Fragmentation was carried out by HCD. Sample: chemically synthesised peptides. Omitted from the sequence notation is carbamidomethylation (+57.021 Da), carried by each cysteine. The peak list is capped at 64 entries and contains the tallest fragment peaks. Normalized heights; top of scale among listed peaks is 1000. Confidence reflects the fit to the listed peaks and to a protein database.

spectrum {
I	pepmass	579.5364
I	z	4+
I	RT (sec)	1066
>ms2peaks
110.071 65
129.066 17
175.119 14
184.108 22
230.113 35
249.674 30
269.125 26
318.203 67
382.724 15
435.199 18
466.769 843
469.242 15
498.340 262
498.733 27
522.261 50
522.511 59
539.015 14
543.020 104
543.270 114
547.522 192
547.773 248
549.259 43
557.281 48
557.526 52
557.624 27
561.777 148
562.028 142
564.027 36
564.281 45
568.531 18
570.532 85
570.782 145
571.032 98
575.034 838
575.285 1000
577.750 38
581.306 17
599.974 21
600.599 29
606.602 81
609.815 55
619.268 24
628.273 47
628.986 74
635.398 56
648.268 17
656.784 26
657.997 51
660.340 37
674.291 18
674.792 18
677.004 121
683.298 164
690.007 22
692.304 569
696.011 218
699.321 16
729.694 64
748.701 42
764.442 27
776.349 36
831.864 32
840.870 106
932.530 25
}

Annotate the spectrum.
y1 +R 175.119
y4 +PLL 498.340
y4^2+ 249.674
y5 +H 635.398
y5^2+ 318.203
y6 +E 764.442
y6^2+ 382.724
y8 +PA 932.530
y8^2+ 466.769
y11^2+ +GGD 581.306
y12^2+ +G 609.815
y13^2+ +T 660.340
y17^3+ 599.974
y18^3+ +S 628.986
y19^3+ +S 657.997
y20^3+ +G 677.004
y21^3+ +G 696.011
y21^4+ 522.261
y22^3+ +T 729.694
y22^4+ 547.522
y23^3+ +G 748.701
y23^4+ 561.777
b2 +AG 129.066
b3 +T 230.113
b11^2+ 498.733
b12^2+ +T 549.259
b16^2+ 692.304
b18^2+ +PA 776.349
b19^2+ +E 840.870
b20^3+ +H 606.602
b4-H2O 269.125
b8-H2O 628.273
b16-H2O^2+ 683.298
b19-H2O^2+ 831.864
parent-H2O^4+ 575.034
parent-NH3^4+ 575.285
int. PAEH 435.199
Imm-H 110.071
y21^4+ isotope 522.511
y22^4+ isotope 547.773
y23^4+ isotope 562.028

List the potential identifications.
AGTGGSSQGRHTGGGDPAEHPLLR
Confidence: high
Also possible: none